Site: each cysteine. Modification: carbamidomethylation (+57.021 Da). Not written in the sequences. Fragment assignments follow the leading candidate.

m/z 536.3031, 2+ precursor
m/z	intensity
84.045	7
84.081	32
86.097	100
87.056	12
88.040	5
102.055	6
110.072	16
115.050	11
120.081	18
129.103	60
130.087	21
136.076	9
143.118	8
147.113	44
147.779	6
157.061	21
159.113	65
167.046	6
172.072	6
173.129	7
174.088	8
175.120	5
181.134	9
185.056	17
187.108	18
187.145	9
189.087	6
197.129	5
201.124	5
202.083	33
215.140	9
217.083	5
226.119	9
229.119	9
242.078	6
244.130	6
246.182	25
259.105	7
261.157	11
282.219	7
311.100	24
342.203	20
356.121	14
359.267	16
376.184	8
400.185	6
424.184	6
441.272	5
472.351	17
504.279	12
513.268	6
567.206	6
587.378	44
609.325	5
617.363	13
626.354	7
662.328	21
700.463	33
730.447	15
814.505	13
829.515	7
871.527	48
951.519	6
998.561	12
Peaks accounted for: 147.113 [y1] | 359.267 [y3] | 472.351 [y4] | 587.378 [y5] | 700.463 [y6] | 129.103 [y1-H2O] | 130.087 [y1-NH3] | 342.203 [internal LDL] | 441.272 [internal LDLV] | 84.081 [imm. K-NH3] | 86.097 [imm. L/I] | 88.040 [imm. D] | 136.076 [imm. Y]
Ranked matches:
1. KY(+79.97)LDLVLK, firm, 98%
PTMs: phosphorylation on Y2
Calculated mass: 1070.5777 Da
Mass error: +13.0 ppm
Backbone bonds with an ion: 5 of 7
Order not fixed by the main ion series: K1-Y2, V6-L7

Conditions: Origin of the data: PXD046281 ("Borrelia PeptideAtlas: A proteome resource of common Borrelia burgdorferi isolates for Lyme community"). Taxonomy: Borreliella burgdorferi. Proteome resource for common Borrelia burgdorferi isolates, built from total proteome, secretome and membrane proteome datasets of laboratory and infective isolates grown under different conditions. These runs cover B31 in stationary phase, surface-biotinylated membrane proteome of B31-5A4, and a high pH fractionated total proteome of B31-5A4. Sample conditions: run type: fraction series; strain: B31-5A4; extract: total proteome, high pH reversed-phase fractionation; fraction: fraction 14.